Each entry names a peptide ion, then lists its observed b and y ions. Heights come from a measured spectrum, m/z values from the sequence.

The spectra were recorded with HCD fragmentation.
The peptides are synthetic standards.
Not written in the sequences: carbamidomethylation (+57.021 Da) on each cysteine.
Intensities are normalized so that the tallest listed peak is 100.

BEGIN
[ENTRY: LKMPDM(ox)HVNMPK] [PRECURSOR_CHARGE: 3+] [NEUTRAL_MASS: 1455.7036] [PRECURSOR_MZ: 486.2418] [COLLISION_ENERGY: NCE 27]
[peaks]
147.1128 11 [y1]
242.1863 22 [b2]
244.1656 24 [y2]
363.1918 7 [y6++]
373.2268 11 [b3]
375.2061 2 [y3]
435.2040 6 [b7++]
436.7095 15 [y7++]
484.7383 5 [b8++]
489.2490 11 [y4]
494.2230 2 [y8++]
541.7597 9 [b9++]
542.7493 45 [y9++]
588.3174 13 [y5]
607.2800 6 [b10++]
608.2696 100 [y10++]
672.3171 20 [y11++]
725.3763 10 [y6]
987.4387 2 [y8]
1084.4915 5 [y9]
END

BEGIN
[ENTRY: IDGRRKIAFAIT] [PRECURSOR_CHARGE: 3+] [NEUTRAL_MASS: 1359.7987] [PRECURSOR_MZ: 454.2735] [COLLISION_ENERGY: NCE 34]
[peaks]
120.0655 78 [y1]
229.1183 2 [b2]
233.1496 4 [y2]
363.7221 2 [b6++]
420.2641 1 [b7++]
455.7827 6 [b8++]
529.3169 24 [b9++]
564.8354 100 [b10++]
621.3775 17 [b11++]
END

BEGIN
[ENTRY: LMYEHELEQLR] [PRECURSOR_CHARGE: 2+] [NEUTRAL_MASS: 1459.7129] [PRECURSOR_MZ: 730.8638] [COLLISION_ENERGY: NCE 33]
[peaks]
175.1190 22 [y1]
245.1318 43 [b2]
288.2030 9 [y2]
408.1952 14 [b3]
416.2616 18 [y3]
462.7485 88 [y7++]
527.2698 20 [y8++]
537.2377 4 [b4]
545.3042 23 [y4]
608.8015 53 [y9++]
658.3882 56 [y5]
674.3217 47 [y10++]
787.4308 85 [y6]
803.3392 13 [b6]
924.4897 100 [y7]
1045.4659 8 [b8]
1053.5323 53 [y8]
1216.5957 54 [y9]
1347.6361 4 [y10]
END

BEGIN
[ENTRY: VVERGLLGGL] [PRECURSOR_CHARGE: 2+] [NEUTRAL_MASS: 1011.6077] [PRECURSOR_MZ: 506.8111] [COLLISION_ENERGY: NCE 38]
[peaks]
132.1019 100 [y1]
189.1234 58 [y2]
199.1441 12 [b2]
246.1448 16 [y3]
328.1867 1 [b3]
359.2289 2 [y4]
484.2878 13 [b4]
541.3093 17 [b5]
654.3933 58 [b6]
685.4355 11 [y7]
767.4774 37 [b7]
814.4781 72 [y8]
824.4988 37 [b8]
881.5203 43 [b9]
913.5466 37 [y9]
END

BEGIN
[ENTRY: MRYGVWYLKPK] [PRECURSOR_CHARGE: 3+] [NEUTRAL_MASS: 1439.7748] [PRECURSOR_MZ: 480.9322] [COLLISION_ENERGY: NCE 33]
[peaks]
147.1128 16 [y1]
243.1759 2 [y4++]
244.1656 70 [y2]
254.6205 1 [b4++]
288.1489 7 [b2]
324.7076 8 [y5++]
372.2605 24 [y3]
397.1943 9 [b6++]
417.7473 4 [y6++]
451.2122 3 [b3]
478.7260 2 [b7++]
485.3446 36 [y4]
508.2337 35 [b4]
607.3021 100 [b5]
647.8419 2 [b10++]
648.4079 48 [y5]
793.3814 36 [b6]
834.4872 11 [y6]
956.4447 6 [b7]
1069.5288 3 [b8]
END

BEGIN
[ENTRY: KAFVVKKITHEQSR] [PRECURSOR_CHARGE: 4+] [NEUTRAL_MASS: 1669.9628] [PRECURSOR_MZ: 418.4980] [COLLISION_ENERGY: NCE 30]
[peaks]
175.1190 16 [y1]
200.1394 2 [b2]
262.1510 18 [y2]
328.6592 40 [y5++]
333.5174 9 [y8+++]
347.2078 7 [b3]
376.2158 11 [y9+++]
379.1830 40 [y6++]
384.9132 4 [b10+++]
390.2096 47 [y3]
409.2386 16 [y10+++]
427.9274 2 [b11+++]
435.7250 40 [y7++]
442.2614 29 [y11+++]
446.2762 22 [b4]
491.2842 49 [y12+++]
499.7725 100 [y8++]
514.9632 89 [y13+++]
519.2521 73 [y4]
545.3446 7 [b5]
563.8200 64 [y9++]
576.8662 2 [b10++]
613.3542 51 [y10++]
656.3110 22 [y5]
662.8884 33 [y11++]
673.4396 4 [b6]
736.4226 4 [y12++]
757.3588 35 [y6]
870.4428 18 [y7]
998.5378 7 [y8]
END

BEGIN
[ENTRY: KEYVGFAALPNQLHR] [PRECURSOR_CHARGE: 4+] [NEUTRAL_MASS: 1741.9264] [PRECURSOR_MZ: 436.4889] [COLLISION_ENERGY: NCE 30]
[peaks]
175.1190 15 [y1]
255.4769 3 [y6+++]
258.1448 3 [b2]
312.1779 8 [y2]
334.1854 3 [y5++]
382.7117 100 [y6++]
398.2054 1 [b7++]
421.2082 8 [b3]
425.2619 7 [y3]
439.2538 20 [y7++]
474.7723 7 [y8++]
510.2909 8 [y9++]
520.2766 3 [b4]
553.3205 9 [y4]
577.2980 30 [b5]
667.3634 13 [y5]
724.3665 16 [b6]
764.4162 38 [y6]
795.4036 6 [b7]
866.4407 7 [b8]
END

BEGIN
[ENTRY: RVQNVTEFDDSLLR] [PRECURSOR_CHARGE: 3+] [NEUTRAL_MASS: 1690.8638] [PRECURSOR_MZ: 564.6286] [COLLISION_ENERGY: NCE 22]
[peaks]
175.1190 15 [y1]
249.6428 12 [b4++]
256.1768 5 [b2]
288.2030 19 [y2]
299.1770 38 [b5++]
302.1767 1 [y5++]
349.7008 86 [b6++]
359.6901 4 [y6++]
384.2354 19 [b3]
401.2871 14 [y3]
414.2221 11 [b7++]
433.2243 53 [y7++]
487.7563 8 [b8++]
488.3191 31 [y4]
497.7456 7 [y8++]
498.2783 96 [b4]
545.2698 4 [b9++]
548.2695 20 [y9++]
597.3467 100 [b5]
597.8037 1 [y10++]
602.7833 3 [b10++]
603.3461 60 [y5]
646.2993 6 [b11++]
698.3944 39 [b6]
718.3730 93 [y6]
827.4370 87 [b7]
865.4414 93 [y7]
974.5054 4 [b8]
994.4840 54 [y8]
1095.5317 40 [y9]
END

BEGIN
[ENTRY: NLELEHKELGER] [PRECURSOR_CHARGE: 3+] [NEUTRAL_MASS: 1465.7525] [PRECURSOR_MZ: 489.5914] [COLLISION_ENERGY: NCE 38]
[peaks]
175.1190 40 [y1]
228.1343 14 [b2]
304.1616 3 [y2]
357.1768 3 [b3]
361.1830 38 [y3]
366.2060 10 [y6++]
434.7354 77 [y7++]
474.2671 64 [y4]
499.2567 11 [y8++]
555.7988 23 [y9++]
603.3097 98 [y5]
620.3200 23 [y10++]
676.8621 3 [y11++]
731.4046 100 [y6]
868.4636 40 [y7]
997.5061 20 [y8]
END

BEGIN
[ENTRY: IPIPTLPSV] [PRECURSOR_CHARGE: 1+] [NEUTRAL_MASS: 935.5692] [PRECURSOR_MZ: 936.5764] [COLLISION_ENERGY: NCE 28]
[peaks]
211.1441 13 [b2]
302.1711 56 [y3]
324.2282 11 [b3]
415.2551 12 [y4]
421.2809 4 [b4]
522.3286 37 [b5]
613.3555 100 [y6]
635.4127 71 [b6]
726.4396 6 [y7]
732.4655 2 [b7]
819.4974 3 [b8]
823.4924 6 [y8]
END

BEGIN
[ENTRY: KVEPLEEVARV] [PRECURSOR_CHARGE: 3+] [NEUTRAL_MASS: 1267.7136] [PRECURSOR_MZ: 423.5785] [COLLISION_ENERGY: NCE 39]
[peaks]
118.0863 7 [y1]
222.6501 2 [y4++]
228.1707 10 [b2]
274.1874 14 [y2]
345.2245 100 [y3]
357.2133 48 [b3]
444.2929 61 [y4]
454.2660 39 [b4]
567.3501 15 [b5]
573.3355 59 [y5]
696.3926 7 [b6]
702.3781 26 [y6]
815.4622 2 [y7]
825.4352 2 [b7]
END

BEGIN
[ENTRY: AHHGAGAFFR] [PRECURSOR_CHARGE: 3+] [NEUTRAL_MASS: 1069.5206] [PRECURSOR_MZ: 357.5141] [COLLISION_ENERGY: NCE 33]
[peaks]
173.5847 25 [b3++]
175.1190 54 [y1]
202.0955 12 [b4++]
209.1033 19 [b2]
237.6140 11 [b5++]
266.1248 20 [b6++]
301.6433 4 [b7++]
322.1874 93 [y2]
346.1622 20 [b3]
375.1775 3 [b8++]
403.1837 20 [b4]
431.7196 6 [y8++]
469.2558 100 [y3]
474.2208 4 [b5]
531.2422 28 [b6]
540.2929 20 [y4]
597.3143 48 [y5]
602.2794 7 [b7]
668.3515 10 [y6]
725.3729 22 [y7]
862.4318 5 [y8]
END

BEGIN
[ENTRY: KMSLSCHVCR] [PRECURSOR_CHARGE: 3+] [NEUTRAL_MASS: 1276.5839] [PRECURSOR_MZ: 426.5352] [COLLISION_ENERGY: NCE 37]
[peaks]
175.1190 38 [y1]
260.1427 3 [b2]
286.1421 33 [y4++]
335.1496 51 [y2]
347.1747 1 [b3]
366.1574 18 [y5++]
409.6734 30 [y6++]
434.2180 77 [y3]
460.2588 2 [b4]
466.2155 10 [y7++]
509.7315 13 [y8++]
571.2769 67 [y4]
575.2517 3 [y9++]
731.3076 39 [y5]
818.3396 100 [y6]
931.4236 16 [y7]
1018.4557 18 [y8]
END